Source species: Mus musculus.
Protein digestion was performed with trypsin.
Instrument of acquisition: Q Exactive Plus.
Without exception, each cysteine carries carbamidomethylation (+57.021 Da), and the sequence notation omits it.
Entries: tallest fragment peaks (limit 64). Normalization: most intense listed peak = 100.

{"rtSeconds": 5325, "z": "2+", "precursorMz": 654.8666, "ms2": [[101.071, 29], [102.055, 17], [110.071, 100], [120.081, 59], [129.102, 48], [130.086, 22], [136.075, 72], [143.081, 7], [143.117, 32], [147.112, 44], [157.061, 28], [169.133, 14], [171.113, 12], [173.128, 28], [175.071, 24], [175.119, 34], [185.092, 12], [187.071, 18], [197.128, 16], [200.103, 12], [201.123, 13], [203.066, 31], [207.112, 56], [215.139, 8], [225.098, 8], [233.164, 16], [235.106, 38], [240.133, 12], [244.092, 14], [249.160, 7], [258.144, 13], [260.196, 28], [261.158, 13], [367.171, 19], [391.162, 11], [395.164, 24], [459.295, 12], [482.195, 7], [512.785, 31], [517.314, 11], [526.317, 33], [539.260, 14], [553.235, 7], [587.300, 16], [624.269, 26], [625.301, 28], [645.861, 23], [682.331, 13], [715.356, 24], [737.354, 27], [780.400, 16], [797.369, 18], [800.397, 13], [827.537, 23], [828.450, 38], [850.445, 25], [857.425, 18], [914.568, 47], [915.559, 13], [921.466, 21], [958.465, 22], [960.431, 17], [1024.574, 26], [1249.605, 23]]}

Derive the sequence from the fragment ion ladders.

A neutral mass of 1307.719 Da follows from the precursor at m/z 654.8666 with charge 2+.

y fragments, read from the C-terminus, starting with one water and one proton (19.018):
y1 147.112: +128.094 = K
y2 260.196: +113.084 = L/I
y4 459.295: +199.099 = maybe A + Q; order not shown
y 827.537: +368.242 = residues not identified by this step
y 914.568: +87.031 = S
MH+ exceeds the last y ion by 394.16, corresponding to residues not identified by this step

b series from the N-terminal end, starting value H+ (1.007):
b 187.071: +186.064 = maybe W, or A + D, or E + G; order not shown
b 395.164: +208.093 = maybe A + H; order not shown
b 482.195: +87.031 = S
b 553.235: +71.040 = A
b 624.269: +71.034 = A
b 737.354: +113.085 = L/I
b 850.445: +113.091 = L/I
b 921.466: +71.021 = A
Subtract the last b ion from the whole peptide (MH+, less water): 369.25 = residues not identified by this step

Between the cleavages of b 921.466 and y 260.196, by the precursor mass: 128.07 = Q

Putting the steps together: (186.064 Da)(208.093 Da)SAALLAQLK. This is not a full sequence. Leu and Ile weigh the same, so both are written L.

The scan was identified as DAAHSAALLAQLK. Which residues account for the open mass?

186.064 = DA (calculated 186.064)
208.093 = AH (calculated 208.096)
Peptide mass: 1307.720 Da (calculated).

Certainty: 99%
What each peak is: 147.112 y1 +K, 260.196 y2 +L, 459.295 y4 +AQ, 827.537 y8, 914.568 y9 +S, 526.317 y10^2 +H, 187.071 b2 +DA, 395.164 b4 +AH, 482.195 b5 +S, 553.235 b6 +A, 624.269 b7 +A, 737.354 b8 +L, 850.445 b9 +L, 921.466 b10 +A, 129.102 y1-H2O, 130.086 y1-NH3, 517.314 y10-H2O^2, 367.171 a4, 645.861 p-H2O^2, 101.071 immonium Q, 110.071 immonium H
Likely co-fragmented peptide: GISIAAAEPGHTGPAWEAAR [z=3] - 171.113 b2, 175.119 y1, 258.144 b3, 800.397 y7, 857.425 y8, 958.465 y9, 1249.605 y12